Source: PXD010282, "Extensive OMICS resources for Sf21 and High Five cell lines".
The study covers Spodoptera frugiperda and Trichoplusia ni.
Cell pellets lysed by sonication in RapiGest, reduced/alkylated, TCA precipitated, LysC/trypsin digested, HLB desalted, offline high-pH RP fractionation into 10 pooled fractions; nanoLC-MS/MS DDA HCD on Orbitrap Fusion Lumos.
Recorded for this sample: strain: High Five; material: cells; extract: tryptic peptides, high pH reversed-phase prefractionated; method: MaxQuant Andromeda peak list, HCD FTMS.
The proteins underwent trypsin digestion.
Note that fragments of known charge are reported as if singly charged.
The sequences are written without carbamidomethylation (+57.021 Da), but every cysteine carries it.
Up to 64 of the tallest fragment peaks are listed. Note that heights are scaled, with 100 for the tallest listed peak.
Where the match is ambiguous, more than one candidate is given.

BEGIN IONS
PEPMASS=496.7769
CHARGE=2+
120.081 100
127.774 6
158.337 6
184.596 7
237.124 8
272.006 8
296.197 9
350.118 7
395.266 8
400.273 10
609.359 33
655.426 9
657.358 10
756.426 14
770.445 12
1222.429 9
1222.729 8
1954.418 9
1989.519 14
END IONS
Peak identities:
ion	m/z
y2 +FA	237.124
b3 +VPV	296.197
b4 +V	395.266
b6 +VD	609.359
b7 +F	756.426
PVVVDF internal	657.358
imm(F)	120.081
Suggested sequence: VPVVVDFFA
Assignment confidence: 99%
Mods: none
Molecular formula: C50H73N9O12
Calculated monoisotopic mass: 991.5379 Da
Precursor mass error: +1.4 ppm
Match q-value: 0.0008
Termini: one end was not made by the enzyme